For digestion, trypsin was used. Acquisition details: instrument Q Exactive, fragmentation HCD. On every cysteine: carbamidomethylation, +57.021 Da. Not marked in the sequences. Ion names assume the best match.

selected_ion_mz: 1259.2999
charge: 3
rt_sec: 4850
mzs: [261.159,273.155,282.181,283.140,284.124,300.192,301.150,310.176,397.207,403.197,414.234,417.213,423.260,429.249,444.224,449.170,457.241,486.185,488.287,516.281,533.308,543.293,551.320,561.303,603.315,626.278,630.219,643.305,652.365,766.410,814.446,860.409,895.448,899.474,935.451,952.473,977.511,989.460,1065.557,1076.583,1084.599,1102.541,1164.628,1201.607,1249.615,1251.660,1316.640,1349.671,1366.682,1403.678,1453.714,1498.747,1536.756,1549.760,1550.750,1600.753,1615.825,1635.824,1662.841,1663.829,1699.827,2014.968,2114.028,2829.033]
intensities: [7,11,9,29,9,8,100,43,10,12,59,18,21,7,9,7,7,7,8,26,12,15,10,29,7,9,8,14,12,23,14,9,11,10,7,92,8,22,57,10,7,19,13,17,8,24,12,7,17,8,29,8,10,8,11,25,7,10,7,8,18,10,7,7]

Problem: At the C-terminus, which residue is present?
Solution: Residue: lysine (K).

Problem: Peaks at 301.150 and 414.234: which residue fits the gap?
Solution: Measured gap 113.084 versus residue mass 113.084: a match to leucine or isoleucine (L/I).

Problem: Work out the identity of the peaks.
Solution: 310.176 y2 | 423.260 y3 | 551.320 y4 | 652.365 y5 | 766.410 y6 | 895.448 y7 | 952.473 y8 | 1065.557 y9 | 1164.628 y10 | 1251.660 y11 | 1366.682 y12 | 1453.714 y13 | 1600.753 y14 | 1699.827 y15 | 2014.968 y18 | 2114.028 y19 | 301.150 b3 | 414.234 b4 | 561.303 b5 | 814.446 b8 | 977.511 b9 | 1076.583 b10 | 1349.671 b13 | 1549.760 b15 | 1662.841 b16 | 533.308 y4-H2O | 935.451 y8-NH3 | 1536.756 y14-CH4SO | 1635.824 y15-CH4SO | 1550.750 y29-H2O++ | 283.140 b3-H2O | 284.124 b3-NH3 | 397.207 b4-NH3 | 543.293 b5-H2O | 1403.678 b14-NH3 | 273.155 a3 | 261.159 internal-LF | 282.181 internal-SVL-H2O | 300.192 internal-SVL | 417.213 internal-PGVY | 449.170 internal-VM[+15.9949]SD | 457.241 internal-NTQI | 516.281 internal-PGVYV | 603.315 internal-PGVYVS

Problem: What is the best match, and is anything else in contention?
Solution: NSVLFPGVYVSEGAEIVDSIVM[+15.9949]SDSVIGENTQIYK
Conf.: very strong

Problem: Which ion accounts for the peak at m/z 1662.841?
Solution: The ion observed at m/z 1662.841 is b16. It represents the first 16 residues (NSVLFPGVYVSEGAEI), charge 1+.

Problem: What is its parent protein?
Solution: Glucose-1-phosphate adenylyltransferase (glgC, A3DK82, Acetivibrio thermocellus), residues 310 to 344.

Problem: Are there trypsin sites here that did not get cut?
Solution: Missed cleavages: none.